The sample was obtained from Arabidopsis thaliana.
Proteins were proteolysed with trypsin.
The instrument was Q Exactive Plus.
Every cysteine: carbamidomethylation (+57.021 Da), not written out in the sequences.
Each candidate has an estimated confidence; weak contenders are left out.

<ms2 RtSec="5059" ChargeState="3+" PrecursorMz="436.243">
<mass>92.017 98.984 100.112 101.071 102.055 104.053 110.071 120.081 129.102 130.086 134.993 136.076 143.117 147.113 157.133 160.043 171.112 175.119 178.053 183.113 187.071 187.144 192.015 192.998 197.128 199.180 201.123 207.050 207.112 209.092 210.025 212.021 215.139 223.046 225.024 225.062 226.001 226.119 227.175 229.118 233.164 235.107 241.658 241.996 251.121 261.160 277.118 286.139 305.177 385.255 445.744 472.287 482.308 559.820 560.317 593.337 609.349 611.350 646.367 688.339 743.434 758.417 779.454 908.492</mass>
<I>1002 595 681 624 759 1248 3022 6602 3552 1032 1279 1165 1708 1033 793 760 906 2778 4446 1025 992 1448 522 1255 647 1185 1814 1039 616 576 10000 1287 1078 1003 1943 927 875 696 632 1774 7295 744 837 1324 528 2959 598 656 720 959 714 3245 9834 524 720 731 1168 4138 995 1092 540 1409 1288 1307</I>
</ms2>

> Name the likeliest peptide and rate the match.
LDAVEGLHPSIR
Reliability: very strong, 99%

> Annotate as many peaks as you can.
102.055 (E immonium) | 110.071 (H immonium) | 175.119 (y1) | 201.123 (a2) | 229.118 (b2) | 305.177 (y5(2+)) | 445.744 (y8-H2O(2+)) | 472.287 (y4) | 609.349 (y5) | 779.454 (y7) | 908.492 (y8)
Probably co-isolated: LFEPPLR [z=2] - 261.160 (b2) | 385.255 (y3) | 482.308 (y4) | 611.350 (y5) | 758.417 (y6)